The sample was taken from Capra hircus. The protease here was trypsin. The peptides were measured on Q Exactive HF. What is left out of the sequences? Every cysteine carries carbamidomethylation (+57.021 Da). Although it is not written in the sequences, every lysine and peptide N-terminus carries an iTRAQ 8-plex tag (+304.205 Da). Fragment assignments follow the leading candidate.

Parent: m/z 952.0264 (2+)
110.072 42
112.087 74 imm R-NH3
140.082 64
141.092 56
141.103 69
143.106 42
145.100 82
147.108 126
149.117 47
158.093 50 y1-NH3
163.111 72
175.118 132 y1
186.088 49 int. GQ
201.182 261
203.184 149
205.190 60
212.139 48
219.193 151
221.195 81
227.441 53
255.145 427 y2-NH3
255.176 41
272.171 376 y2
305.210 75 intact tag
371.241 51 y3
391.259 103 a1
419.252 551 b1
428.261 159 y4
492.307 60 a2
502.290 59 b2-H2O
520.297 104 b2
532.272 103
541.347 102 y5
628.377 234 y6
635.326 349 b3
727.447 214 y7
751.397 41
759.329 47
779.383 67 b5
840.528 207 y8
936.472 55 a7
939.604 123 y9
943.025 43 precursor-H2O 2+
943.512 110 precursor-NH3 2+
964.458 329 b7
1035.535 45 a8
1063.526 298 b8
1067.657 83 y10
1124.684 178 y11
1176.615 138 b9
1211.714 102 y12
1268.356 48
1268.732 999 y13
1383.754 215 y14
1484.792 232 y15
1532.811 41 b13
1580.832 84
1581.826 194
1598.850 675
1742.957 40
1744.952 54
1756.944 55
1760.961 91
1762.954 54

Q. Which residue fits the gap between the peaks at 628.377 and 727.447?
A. The gap is 99.070, which matches valine (V), residue mass 99.068.

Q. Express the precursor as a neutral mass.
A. (m/z − 1.00728) × 2 = 1902.038 Da.

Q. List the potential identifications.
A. NTDGSGQVIVSLGVPR (high, 99%)

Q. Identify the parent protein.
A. Uncharacterized protein (LOC102189753, A0A452FKE5), residues 417 to 432; the same sequence is also encoded elsewhere (other genes: 1).

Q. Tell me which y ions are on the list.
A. y1, y2, y3, y4, y5, y6, y7, y8, y9, y10, y11, y12, y13, y14 and y15.